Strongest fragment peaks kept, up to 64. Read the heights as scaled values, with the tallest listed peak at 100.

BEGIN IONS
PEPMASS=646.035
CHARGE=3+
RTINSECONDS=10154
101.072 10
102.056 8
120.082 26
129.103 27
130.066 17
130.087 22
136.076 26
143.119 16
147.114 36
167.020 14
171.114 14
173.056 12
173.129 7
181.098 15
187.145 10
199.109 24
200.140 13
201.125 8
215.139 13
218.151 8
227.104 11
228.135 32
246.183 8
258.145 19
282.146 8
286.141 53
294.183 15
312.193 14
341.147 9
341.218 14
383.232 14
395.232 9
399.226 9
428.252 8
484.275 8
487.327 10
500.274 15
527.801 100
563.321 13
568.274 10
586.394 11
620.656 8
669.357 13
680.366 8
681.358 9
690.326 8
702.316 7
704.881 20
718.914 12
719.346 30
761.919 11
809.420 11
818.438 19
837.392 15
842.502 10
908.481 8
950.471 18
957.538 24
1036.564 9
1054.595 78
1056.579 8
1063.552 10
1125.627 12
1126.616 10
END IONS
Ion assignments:
101.072	immonium Q
129.103	y1-H2O
130.087	y1-NH3
143.119	internal GL-CO
147.114	y1
171.114	internal GL
173.056	b2
181.098	internal TP-H2O
187.145	internal IT-CO
199.109	internal TP
200.140	internal QV-CO
215.139	internal IT
228.135	internal QV
246.183	y2
258.145	a3
286.141	b3
294.183	internal ITP-H2O
312.193	internal ITP
341.147	internal APN[+0.9840]G
341.218	internal QVL
383.232	internal PTIA
399.226	b4
487.327	y4
500.274	b5
527.801	y10++
563.321	y11++
568.274	internal PN[+0.9840]GAQV
586.394	y5
680.366	b7-H2O
718.914	y14++
957.538	y9
1054.595	y10
1125.627	y11
Rank 1: DGLITPTIAPN[+0.9840]GAQVLQVK
Est. probability: 0.98
Mods: deamidation on N11
Calculated mass: 1935.0677 Da
Matched intensity: 65%
Backbone bonds with an ion: 11 of 18
Residues whose order the peaks leave open: D1-G2, P6-I8, N11-Q14, L16-Q17

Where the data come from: Source species: Homo sapiens. Sample details: method: Q Exactive, LC-MS/MS. Digestion protease: trypsin. Fragmentation was done with HCD.